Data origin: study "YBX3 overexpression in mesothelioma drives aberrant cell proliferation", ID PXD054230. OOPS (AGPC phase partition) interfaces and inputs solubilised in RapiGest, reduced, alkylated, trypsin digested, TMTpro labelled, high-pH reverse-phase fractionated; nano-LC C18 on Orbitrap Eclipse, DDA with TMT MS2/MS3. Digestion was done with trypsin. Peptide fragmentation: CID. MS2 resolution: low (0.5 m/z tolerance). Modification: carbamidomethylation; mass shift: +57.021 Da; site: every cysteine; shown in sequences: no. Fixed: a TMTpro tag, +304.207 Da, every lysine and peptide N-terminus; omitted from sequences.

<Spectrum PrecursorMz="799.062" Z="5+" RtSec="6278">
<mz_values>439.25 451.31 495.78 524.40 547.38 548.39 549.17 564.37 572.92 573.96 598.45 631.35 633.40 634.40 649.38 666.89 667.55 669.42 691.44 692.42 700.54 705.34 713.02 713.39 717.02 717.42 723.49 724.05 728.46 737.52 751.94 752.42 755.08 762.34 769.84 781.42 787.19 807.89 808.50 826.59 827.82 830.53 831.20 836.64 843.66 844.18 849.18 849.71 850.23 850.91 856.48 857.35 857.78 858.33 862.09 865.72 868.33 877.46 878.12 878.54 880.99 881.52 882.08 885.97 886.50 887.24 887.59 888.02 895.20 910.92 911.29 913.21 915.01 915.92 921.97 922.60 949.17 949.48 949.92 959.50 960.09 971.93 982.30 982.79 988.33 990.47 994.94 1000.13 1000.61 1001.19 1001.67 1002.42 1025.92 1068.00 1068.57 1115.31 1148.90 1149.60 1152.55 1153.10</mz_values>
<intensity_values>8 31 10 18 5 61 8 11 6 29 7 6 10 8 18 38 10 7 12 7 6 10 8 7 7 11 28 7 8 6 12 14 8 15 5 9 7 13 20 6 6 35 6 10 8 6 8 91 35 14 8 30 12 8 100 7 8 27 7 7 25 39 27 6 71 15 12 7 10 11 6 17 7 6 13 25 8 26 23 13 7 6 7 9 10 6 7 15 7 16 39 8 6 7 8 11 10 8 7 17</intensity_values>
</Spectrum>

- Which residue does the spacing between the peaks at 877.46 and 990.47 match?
  They sit 113.01 apart, and that matches leucine or isoleucine (L/I) (residue mass 113.08).

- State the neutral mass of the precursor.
  The expression (m/z − 1.00728) × 5 evaluates to 3990.274 Da.

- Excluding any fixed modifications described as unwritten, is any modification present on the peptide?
  None.

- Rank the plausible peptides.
  * GTDLWLGVDALGLNIYEKDDKLTPK: secure, 99%

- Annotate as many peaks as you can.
  451.31 (y1), 548.39 (y2), 649.38 (y3), 762.34 (y4), 830.53 (y13(3+)), 849.71 (y14(3+)), 1001.67 (y19(3+)), 691.44 (b4), 877.46 (b5), 990.47 (b6), 666.89 (b10(2+)), 751.94 (b12(2+)), 808.50 (b13(2+)), 921.97 (b15(2+))

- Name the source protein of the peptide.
  Ezrin (EZR, P15311), residues 213 to 237.

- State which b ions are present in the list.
  b4, b5, b6, b10, b12, b13 and b15.